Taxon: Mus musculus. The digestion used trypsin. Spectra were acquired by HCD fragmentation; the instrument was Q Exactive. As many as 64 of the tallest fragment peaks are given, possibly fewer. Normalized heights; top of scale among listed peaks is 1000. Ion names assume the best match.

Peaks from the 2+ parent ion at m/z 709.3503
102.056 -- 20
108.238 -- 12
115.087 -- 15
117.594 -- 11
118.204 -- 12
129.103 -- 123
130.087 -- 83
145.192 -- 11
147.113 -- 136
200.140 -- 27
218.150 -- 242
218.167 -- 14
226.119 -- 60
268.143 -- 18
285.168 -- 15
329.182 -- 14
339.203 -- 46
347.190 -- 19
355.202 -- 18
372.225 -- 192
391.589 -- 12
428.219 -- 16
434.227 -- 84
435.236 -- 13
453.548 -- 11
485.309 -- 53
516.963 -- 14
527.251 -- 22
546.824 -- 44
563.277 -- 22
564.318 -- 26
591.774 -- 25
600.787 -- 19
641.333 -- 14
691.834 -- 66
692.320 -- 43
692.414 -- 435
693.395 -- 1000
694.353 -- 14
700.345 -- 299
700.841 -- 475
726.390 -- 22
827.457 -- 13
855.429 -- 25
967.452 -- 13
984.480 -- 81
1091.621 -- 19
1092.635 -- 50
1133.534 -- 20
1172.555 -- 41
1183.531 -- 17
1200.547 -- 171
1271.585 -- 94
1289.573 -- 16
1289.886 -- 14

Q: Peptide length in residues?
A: Number of residues: 12.

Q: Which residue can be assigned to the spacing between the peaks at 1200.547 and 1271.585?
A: A residue mass of 71.037, that of alanine (A), matches the observed gap of 71.038.

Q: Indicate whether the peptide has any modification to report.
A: No modifications to list.

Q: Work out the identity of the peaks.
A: y1 at 147.113, y2 at 218.150, y3 at 347.190, y4 at 434.227, y5 at 563.277, y6 at 692.320, y10 at 1133.534, b2 at 285.168, b6 at 726.390, b7 at 855.429, b7^2 at 428.219, b8 at 984.480, b10 at 1200.547, b10^2 at 600.787, b11 at 1271.585, y1-18 at 129.103, y1-17 at 130.087, y2-18 at 200.140, y3-18 at 329.182, b2-17 at 268.143, b8-17 at 967.452, b9-18^2 at 527.251, b10-17 at 1183.531, b10-18^2 at 591.774, a10 at 1172.555, parent-18^2 at 700.345, parent-17^2 at 700.841, E immonium at 102.056

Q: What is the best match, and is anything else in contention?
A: QRLAQEEESEAK (99%)

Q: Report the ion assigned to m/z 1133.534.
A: The signal at m/z 1133.534 corresponds to y10, namely the last 10 residues (LAQEEESEAK), charge 1+.

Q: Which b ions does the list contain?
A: b2, b6, b7, b8, b10 and b11.

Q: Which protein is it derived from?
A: Pescadillo homolog (Pes1, Q9EQ61), residues 518 to 529.